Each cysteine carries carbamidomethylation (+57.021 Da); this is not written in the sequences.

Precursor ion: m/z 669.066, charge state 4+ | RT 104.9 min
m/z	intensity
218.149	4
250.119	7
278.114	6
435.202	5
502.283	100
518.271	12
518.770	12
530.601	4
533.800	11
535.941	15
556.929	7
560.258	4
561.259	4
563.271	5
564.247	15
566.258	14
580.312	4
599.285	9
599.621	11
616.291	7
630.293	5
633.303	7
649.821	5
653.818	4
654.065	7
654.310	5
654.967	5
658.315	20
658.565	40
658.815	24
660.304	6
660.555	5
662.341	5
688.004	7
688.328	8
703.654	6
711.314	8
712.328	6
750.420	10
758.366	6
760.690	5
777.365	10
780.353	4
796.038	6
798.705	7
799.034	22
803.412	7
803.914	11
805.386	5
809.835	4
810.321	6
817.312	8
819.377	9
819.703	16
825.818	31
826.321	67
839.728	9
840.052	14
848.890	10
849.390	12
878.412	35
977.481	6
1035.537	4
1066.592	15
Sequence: [+43.0058]-IMNHEERFQFPSHVTDVSEEAK, probability 0.50
What each peak is:
* 218.149 = y2
* 563.271 = y5
* 566.258 = b13^3+
* 599.285 = b14^3+
* 599.621 = b14^3+ isotope
* 649.821 = y12^2+
* 662.341 = y6
* 688.328 = b10^2+
* 712.328 = y18^3+
* 777.365 = y7
* 780.353 = b12^2+
* 796.038 = y20^3+
* 819.377 = b20^3+
* 839.728 = y21^3+
* 848.890 = b13^2+
* 849.390 = b13^2+ isotope
* 878.412 = y8
* 977.481 = y9

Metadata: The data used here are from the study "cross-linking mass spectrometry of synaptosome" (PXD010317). Taxonomy: Mus musculus. Conditions of this sample: run type: fraction series; strain: C57BL/6; material: cerebellum; extract: synaptosome fraction; treatment: DSSO cross-linking; fraction: SCX fraction 18. The proteins were cleaved with trypsin. The measurements used LTQ Orbitrap Elite as the mass spectrometer and CID for fragmentation.